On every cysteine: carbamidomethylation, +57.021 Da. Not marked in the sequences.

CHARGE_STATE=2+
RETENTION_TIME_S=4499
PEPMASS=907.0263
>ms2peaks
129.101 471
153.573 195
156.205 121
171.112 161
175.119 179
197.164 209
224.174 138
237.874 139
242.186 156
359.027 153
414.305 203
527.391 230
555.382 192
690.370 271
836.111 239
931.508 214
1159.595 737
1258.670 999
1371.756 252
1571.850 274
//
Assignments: 175.119 is y1 +R | 690.370 is y6 | 931.508 is y8 +LQ | 1159.595 is y10 +NN | 1258.670 is y11 +V | 1371.756 is y12 +I | 1571.850 is y14 +SL | 242.186 is b2 +KL | 555.382 is b5 +SLI | 224.174 is b2-H2O | 527.391 is a5
Proposed sequence: KLSLIVNNLQSLESVR
Match confidence: good, 90%
Modifications: none; Elemental formula: C79H141N23O25; Calculated mass: 1812.0469 Da; Share of listed intensity explained: 66%; Bond coverage: 7 of 15; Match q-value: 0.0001; Neutral mass: 1812.038 Da; Order not shown by the fragments: K1-L2, S3-L4, L9-Q10, S11-V15

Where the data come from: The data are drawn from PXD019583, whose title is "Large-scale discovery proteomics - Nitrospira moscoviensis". Sample source (organism): Nitrospira moscoviensis. The sample: run type: fraction series; strain: M-1; genome: NZ_CP011801.1; material: cells; medium: NOB mineral salts medium with nitrite; setting: membrane bioreactor, steady state; extract: soluble protein fraction, high pH reversed-phase fractionated; fraction: high pH fraction 7. Proteins were digested with trypsin. Acquisition instrument: Q Exactive.